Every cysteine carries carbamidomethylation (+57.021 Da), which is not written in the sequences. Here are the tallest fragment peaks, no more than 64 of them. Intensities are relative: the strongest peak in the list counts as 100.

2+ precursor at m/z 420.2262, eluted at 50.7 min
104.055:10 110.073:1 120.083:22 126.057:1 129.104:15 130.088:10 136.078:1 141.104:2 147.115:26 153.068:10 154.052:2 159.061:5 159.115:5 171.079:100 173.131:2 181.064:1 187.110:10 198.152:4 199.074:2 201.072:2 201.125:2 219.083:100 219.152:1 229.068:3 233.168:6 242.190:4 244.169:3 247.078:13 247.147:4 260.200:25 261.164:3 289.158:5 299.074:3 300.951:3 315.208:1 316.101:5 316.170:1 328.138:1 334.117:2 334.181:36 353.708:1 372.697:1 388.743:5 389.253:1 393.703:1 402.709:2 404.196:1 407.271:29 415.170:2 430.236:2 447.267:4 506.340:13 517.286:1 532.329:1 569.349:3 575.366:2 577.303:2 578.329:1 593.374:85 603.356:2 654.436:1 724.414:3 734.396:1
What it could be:
#1 DMSVFLK (0.99)
Modifications: none
Molecular formula: C38H62N8O11S
Calculated monoisotopic mass: 838.4259 Da
Intensity explained: 71%
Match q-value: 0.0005
Source protein: Transcriptional repressor NrdR (nrdR, A0A2R7ZZ69)
Position in protein: 136-142
Species: Carnobacterium divergens
Precursor neutral mass: 838.438 Da
Order not shown by the fragments: none
Fragment matches:
y1: 147.115
y2: 260.200
y3: 407.271
y4: 506.340
y5: 593.374
y6: 724.414
b2: 247.078
y1-H2O: 129.104
y1-NH3: 130.088
y2-H2O: 242.190
y5-H2O: 575.366
y6-H2O 2+: 353.708
b2-H2O: 229.068
b3-H2O: 316.101
b4-H2O: 415.170
a2: 219.083
internal SV-CO: 159.115
internal SV: 187.110
internal VF-CO: 219.152
internal FL-CO: 233.168
internal VF: 247.147
internal FL: 261.164
internal SVF-H2O: 316.170
internal SVF: 334.181
internal SVFL: 447.267
imm(M): 104.055
imm(F): 120.083

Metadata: The sample: material: bacterial cells; medium: meat simulation medium; time: exponential growth phase. Proteolysis was carried out with trypsin. How were the spectra acquired? On Q Exactive HF-X, using HCD.